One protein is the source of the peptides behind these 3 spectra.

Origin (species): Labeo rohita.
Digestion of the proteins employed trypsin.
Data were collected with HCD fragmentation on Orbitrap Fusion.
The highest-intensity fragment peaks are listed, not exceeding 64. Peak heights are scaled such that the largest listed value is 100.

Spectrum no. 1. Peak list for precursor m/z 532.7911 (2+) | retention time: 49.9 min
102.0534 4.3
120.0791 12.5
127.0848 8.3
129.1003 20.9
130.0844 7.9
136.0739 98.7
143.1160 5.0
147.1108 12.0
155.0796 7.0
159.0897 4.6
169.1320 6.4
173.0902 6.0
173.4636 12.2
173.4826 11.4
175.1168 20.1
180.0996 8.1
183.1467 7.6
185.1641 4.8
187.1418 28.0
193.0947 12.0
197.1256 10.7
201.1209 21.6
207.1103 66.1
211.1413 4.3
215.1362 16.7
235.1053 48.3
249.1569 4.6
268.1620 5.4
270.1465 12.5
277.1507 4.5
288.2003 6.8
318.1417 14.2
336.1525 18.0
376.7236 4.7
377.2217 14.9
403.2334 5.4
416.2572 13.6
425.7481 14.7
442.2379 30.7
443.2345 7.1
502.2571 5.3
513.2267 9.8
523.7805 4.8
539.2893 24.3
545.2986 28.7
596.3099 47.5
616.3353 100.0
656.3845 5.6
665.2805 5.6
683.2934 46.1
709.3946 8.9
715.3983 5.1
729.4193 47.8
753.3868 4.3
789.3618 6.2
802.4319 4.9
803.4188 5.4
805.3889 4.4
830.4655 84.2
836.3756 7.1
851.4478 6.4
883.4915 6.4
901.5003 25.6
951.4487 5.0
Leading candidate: YATLAEQLR [99%]
Marked peaks: 616.3353 is y5 | 136.0739 is immonium Y | 830.4655 is y7 | 207.1103 is a2 | 235.1053 is b2 | 729.4193 is y6 | 545.2986 is y4 | 187.1418 is int(TL-CO) | 901.5003 is y8 | 175.1168 is y1 | 336.1525 is b3 | 215.1362 is int(TL) | 318.1417 is b3-H2O | 416.2572 is y3 | 197.1256 is int(TL-H2O) | 155.0796 is int(AT-H2O) | 288.2003 is y2 | 883.4915 is y8-H2O | 173.0902 is int(AT) | 502.2571 is b5-H2O | 523.7805 is prec-H2O^2 | 102.0534 is immonium E

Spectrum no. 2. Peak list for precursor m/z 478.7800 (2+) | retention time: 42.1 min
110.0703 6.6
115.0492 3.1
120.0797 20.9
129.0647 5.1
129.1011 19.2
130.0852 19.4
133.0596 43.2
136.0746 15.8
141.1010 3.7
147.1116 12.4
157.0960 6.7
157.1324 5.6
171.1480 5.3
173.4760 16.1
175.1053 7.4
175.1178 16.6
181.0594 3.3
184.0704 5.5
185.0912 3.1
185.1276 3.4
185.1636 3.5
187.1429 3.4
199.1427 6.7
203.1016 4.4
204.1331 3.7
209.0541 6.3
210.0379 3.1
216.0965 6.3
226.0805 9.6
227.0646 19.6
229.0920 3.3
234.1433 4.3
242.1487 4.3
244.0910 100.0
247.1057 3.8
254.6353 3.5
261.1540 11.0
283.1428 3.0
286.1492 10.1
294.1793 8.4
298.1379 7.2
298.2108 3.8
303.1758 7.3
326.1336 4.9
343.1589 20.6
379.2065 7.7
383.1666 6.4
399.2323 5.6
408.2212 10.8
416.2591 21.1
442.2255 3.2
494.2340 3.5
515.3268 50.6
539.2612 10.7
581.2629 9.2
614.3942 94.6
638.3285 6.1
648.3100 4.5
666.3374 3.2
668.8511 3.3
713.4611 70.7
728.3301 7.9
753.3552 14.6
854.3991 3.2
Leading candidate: DQVVVIQR [99%]
Marked peaks: 244.0910 is b2 | 614.3942 is y5 | 713.4611 is y6 | 515.3268 is y4 | 416.2591 is y3 | 343.1589 is b3 | 227.0646 is b2-NH3 | 175.1178 is y1 | 286.1492 is y2-NH3 | 226.0805 is b2-H2O | 303.1758 is y2 | 199.1427 is int(VV) | 216.0965 is a2 | 399.2323 is y3-NH3 | 171.1480 is int(VV-CO) | 326.1336 is b3-NH3 | 242.1487 is int(IQ) | 298.2108 is int(VVV) | 442.2255 is b4
Likely co-fragmented peptide: TTDVMFGGK, 2+, precursor 478.23. Ions: 147.1116 is y1 | 203.1016 is b2 | 204.1331 is y2 | 261.1540 is y3 | 408.2212 is y4 | 539.2612 is y5 | 638.3285 is y6 | 753.3552 is y7 | 854.3991 is y8

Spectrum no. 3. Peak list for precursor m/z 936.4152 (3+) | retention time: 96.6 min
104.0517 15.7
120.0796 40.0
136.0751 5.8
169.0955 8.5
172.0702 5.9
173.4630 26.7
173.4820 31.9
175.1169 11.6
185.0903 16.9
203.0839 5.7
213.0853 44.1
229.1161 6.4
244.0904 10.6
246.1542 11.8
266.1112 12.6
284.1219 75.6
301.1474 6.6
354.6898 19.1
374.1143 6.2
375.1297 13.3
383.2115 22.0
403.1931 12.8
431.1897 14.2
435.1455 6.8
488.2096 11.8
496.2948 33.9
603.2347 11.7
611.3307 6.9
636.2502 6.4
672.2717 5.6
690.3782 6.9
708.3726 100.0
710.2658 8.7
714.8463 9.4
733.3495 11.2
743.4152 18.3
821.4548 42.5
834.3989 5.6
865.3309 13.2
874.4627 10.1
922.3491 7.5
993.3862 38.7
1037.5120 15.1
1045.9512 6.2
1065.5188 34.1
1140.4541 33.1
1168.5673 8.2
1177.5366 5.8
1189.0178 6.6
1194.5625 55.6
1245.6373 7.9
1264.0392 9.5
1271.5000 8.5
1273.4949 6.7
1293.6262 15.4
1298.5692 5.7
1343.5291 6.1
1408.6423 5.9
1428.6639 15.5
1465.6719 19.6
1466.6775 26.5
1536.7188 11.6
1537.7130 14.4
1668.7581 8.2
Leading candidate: DPAFGDDFGAFMAGDVEEDLPDIHAR [95%]
Marked peaks: 708.3726 is y6 | 284.1219 is b3 | 1194.5625 is y10 | 213.0853 is b2 | 821.4548 is y7 | 120.0796 is immonium F | 993.3862 is b10 | 1065.5188 is y9 | 496.2948 is y4 | 1140.4541 is b11 | 1466.6775 is y13 iso1 | 383.2115 is y3 | 1465.6719 is y13 | 354.6898 is y6^2 | 185.0903 is a2 | 104.0517 is immonium M | 1293.6262 is y11 | 1537.7130 is y14 iso1 | 431.1897 is b4 | 375.1297 is int(MAGD) | 865.3309 is b8 | 403.1931 is a4 | 266.1112 is b3-H2O | 488.2096 is b5 | 246.1542 is y2 | 603.2347 is b6 | 175.1169 is y1 | 1536.7188 is y14 | 733.3495 is y13^2 | 244.0904 is int(AGD) | 169.0955 is int(PA) | 1271.5000 is b12 | 922.3491 is b9 | 435.1455 is int(FGDD) | 1189.0178 is y22^2 | 229.1161 is int(VE) | 374.1143 is int(EED) | 1408.6423 is y12 | 1177.5366 is y10-NH3 | 203.0839 is int(MA)

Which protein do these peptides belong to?
Fibrinogen alpha chain (H4Q32_005523, A0ABQ8N0W6).

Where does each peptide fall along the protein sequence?
YATLAEQLR (122-130), DQVVVIQR (156-163), DPAFGDDFGAFMAGDVEEDLPDIHAR (426-451).

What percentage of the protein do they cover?
The peptides cover 43 of the 898 residues, i.e. 5%.